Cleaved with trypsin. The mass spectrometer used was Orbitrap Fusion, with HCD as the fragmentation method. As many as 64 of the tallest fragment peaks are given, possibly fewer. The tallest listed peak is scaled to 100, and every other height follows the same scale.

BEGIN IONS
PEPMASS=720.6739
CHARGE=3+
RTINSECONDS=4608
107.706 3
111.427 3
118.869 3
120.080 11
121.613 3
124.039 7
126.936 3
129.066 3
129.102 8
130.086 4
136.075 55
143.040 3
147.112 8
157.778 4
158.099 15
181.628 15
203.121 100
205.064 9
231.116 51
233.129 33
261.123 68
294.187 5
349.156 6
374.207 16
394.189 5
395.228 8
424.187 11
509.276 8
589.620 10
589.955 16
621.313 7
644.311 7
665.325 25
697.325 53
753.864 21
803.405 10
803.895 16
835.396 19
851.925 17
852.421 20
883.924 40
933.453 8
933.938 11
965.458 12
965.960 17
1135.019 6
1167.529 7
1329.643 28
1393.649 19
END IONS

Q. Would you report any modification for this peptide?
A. Yes (oxidation on M10).

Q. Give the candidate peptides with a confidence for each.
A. MVYPYLPEEM(+15.99)RNPETFK (99%)

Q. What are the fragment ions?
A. 147.112 (y1); 395.228 (y3); 621.313 (y5); 1167.529 (y9); 1393.649 (y11); 697.325 (y11++); 753.864 (y12++); 835.396 (y13++); 883.924 (y14++); 589.620 (y14+++); 965.458 (y15++); 231.116 (b2); 933.938 (b15++); 129.102 (y1-H2O); 130.086 (y1-NH3); 1329.643 (y11-CH4SO); 665.325 (y11-CH4SO++); 851.925 (y14-CH4SO++); 933.453 (y15-CH4SO++); 203.121 (a2); 233.129 (int YP-CO); 261.123 (int YP); 374.207 (int PYL); 424.187 (int YPY); 120.080 (Imm-F); 136.075 (Imm-Y); 589.955 (y14+++ isotope); 852.421 (y14-CH4SO++ isotope); 965.960 (y15++ isotope)